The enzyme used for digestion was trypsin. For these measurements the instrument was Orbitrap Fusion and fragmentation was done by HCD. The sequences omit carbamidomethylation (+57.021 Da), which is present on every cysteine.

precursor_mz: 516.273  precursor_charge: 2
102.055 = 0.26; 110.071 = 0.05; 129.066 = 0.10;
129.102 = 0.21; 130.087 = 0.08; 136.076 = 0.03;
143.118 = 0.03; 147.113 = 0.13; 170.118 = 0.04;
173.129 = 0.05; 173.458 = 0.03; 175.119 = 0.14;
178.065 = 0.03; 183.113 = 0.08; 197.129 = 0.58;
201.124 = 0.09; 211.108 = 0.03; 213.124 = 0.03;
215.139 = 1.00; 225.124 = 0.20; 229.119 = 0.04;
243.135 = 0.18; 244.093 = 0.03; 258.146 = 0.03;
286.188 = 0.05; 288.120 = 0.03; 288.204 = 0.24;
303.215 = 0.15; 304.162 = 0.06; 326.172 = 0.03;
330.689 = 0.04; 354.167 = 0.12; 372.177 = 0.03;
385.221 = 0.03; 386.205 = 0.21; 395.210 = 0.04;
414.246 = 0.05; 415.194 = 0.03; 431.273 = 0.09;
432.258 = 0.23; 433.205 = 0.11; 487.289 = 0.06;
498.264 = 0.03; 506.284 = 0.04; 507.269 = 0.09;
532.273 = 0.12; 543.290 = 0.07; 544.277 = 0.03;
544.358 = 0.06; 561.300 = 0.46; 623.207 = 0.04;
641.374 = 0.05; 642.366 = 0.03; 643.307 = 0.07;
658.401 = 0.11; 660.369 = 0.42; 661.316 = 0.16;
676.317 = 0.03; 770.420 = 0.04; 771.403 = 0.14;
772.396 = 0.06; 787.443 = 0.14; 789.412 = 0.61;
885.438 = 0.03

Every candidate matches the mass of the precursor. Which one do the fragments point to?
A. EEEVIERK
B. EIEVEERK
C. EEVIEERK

Choice B (EIEVEERK). Matched b and y ions: 4 for A, 11 for B and 5 for C.

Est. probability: 99%
Marked peaks:
a1 102.055
y1-H2O 129.102
y1-NH3 130.087
y1 147.113
internal EV-CO 201.124
internal EV-H2O 211.108
a2 215.139
b2-H2O 225.124
internal EV 229.119
b2 243.135
y2-NH3 286.188
y2 303.215
y5++ 330.689
b3-H2O 354.167
b3 372.177
y6-H2O++ 386.205
y6++ 395.210
y3-H2O 414.246
internal EER 415.194
y3 432.258
precursor-H2O++ 507.269
y4-H2O 543.290
y4-NH3 544.277
y4 561.300
y5 660.369
y6-H2O 771.403
y6 789.412
b7 885.438